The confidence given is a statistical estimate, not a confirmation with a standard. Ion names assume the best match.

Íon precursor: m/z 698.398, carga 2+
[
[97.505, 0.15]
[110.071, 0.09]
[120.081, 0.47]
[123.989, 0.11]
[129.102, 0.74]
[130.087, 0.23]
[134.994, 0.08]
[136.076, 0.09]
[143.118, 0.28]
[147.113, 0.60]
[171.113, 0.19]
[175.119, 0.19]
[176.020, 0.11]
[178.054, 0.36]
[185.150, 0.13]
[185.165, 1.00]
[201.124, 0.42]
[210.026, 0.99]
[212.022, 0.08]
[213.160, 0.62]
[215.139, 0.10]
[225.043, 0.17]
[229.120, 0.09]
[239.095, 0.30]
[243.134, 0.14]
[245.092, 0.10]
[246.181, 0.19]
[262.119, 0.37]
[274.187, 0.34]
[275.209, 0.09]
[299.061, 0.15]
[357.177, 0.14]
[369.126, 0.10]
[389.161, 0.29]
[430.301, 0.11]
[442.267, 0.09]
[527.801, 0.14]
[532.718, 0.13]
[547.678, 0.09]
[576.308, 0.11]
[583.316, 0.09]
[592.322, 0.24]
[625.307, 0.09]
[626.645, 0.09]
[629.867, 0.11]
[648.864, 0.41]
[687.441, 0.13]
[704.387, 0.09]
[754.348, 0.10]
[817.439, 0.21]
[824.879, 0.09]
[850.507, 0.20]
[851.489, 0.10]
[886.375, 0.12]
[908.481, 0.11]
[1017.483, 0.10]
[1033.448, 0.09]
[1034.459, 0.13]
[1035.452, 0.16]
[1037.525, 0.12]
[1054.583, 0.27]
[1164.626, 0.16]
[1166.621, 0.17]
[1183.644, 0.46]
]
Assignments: {"y1": 147.11, "y2": 246.18, "y4": 430.30, "y6": 687.44, "y7": 850.51, "y9": 1054.58, "y9²⁺": 527.80, "y10": 1183.64, "y10²⁺": 592.32, "y11²⁺": 648.86, "b2": 213.16, "y1-H2O": 129.10, "y1-NH3": 130.09, "y10-NH3": 1166.62, "y10-H2O²⁺": 583.32, "a2": 185.17, "internal-KELA": 442.27, "Imm-F": 120.08, "Imm-Y": 136.08}
Possible identities: {"VLEGFYKELAVK": 0.99}
Calculated mass: 1394.7810 Da
Intensity explained: 45%
Bonds covered: 8 of 11
Precursor neutral mass: 1394.781 Da
Residues the ladder does not order: G4-F5, K7-E8, L9-A10

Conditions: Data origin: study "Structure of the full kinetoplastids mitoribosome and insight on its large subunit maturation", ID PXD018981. Organisms in this study: Leishmania tarentolae and Trypanosoma cruzi cruzi. The protein sample was treated with trypsin for digestion. For these measurements the instrument was Q Exactive.